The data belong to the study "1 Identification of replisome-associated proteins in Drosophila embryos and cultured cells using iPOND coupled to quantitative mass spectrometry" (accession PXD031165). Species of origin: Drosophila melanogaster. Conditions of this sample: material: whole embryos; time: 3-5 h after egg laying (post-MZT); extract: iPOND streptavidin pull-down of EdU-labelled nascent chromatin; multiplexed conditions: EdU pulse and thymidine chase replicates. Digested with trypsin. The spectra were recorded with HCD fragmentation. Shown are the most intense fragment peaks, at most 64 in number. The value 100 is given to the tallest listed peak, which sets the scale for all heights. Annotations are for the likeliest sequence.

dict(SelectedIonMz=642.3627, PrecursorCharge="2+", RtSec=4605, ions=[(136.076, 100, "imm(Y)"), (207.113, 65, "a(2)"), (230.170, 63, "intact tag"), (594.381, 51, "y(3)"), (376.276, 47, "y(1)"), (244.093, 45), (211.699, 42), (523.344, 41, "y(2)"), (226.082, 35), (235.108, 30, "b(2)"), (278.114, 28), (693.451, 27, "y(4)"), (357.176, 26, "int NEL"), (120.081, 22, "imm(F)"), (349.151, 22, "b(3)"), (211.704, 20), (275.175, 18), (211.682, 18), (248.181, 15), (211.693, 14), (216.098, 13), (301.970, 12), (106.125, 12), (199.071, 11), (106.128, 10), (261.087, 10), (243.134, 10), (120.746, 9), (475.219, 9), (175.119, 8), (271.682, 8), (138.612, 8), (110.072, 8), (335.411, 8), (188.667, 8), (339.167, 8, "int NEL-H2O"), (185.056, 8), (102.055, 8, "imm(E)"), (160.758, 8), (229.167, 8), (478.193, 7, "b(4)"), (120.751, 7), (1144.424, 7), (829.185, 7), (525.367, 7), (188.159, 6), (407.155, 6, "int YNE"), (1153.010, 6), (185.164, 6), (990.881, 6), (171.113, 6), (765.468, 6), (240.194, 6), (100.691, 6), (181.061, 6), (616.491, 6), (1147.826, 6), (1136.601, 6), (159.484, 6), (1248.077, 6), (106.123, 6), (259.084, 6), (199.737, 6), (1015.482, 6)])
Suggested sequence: AYNELVAFK[TMT6plex]
Chance of being right: 99%
Formula: C58[13C]4H95N12[15N]O16
Calculated monoisotopic mass: 1282.7124 Da
Bond coverage: 7 of 8
Observed mass: 1282.711 Da
Stretches of unproven order: A1-Y2